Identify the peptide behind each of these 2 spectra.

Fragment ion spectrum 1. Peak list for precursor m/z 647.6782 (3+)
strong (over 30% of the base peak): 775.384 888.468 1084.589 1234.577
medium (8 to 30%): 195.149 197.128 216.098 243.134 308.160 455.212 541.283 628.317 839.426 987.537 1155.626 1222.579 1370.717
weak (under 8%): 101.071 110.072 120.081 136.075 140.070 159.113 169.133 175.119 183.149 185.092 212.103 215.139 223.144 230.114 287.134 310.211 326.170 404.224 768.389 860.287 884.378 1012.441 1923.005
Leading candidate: QTLEVSQAPVIFSHSAAR
Posterior probability: 99%
Molecular formula: C85H137N25O27
Calculated monoisotopic mass: 1940.0116 Da
Precursor mass error: +0.6 ppm
Taxon: Mus musculus
Neutral mass: 1940.013 Da
Order not shown by the fragments: Q1-T2, L3-V5, S6-Q7, S15-A17
Marked peaks:
- 1084.589: y10
- 775.384: y7
- 888.468: y8
- 1155.626: y11
- 628.317: y6
- 839.426: b8-H2O
- 216.098: int(SQ)
- 243.134: int(LE)
- 455.212: b4-NH3
- 1370.717: y13
- 541.283: y5
- 987.537: y9
- 197.128: int(PV)
- 101.071: a1
- 169.133: int(PV-CO)
- 175.119: y1
- 230.114: b2
- 404.224: y4
- 287.134: int(SQA)
- 326.170: b3-NH3
- 768.389: b7-H2O
- 212.103: b2-H2O
- 110.072: imm H
- 215.139: int(TL)
- 120.081: imm F
- 310.211: int(PVI)

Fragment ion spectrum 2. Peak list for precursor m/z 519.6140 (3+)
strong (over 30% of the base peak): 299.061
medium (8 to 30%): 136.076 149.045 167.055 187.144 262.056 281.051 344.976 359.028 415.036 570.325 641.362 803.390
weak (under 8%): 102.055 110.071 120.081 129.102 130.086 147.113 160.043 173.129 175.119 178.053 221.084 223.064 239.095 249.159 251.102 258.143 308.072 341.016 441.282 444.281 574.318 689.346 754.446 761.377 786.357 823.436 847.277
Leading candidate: KGAAIEALNDGELQK
Posterior probability: 99%
Molecular formula: C66H113N19O24
Calculated monoisotopic mass: 1555.8206 Da
Precursor mass error: -0.3 ppm
Taxon: Mus musculus
Neutral mass: 1555.820 Da
Order not shown by the fragments: K1-I5, G11-Q14
Marked peaks:
- 641.362: b7
- 803.390: y7
- 570.325: b6
- 129.102: y1-H2O
- 574.318: y5
- 689.346: y6
- 147.113: y1
- 441.282: b5
- 786.357: y7-NH3
- 120.081: b3-H2O++
- 754.446: b8
- 258.143: y2-NH3
- 130.086: y1-NH3
- 102.055: imm E

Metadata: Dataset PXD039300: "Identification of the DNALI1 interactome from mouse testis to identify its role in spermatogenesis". Biological source: Mus musculus. Experimental condition: material: testis; genotype: Dnali1 knockout; treatment: anti-DNALI1 immunoprecipitation; extract: anti-DNALI1 immunoprecipitate; method: Orbitrap Fusion HCD DDA. The protein sample was treated with trypsin for digestion. The peak lists were processed by MaxQuant, which moves fragments of known charge to their 1+ m/z.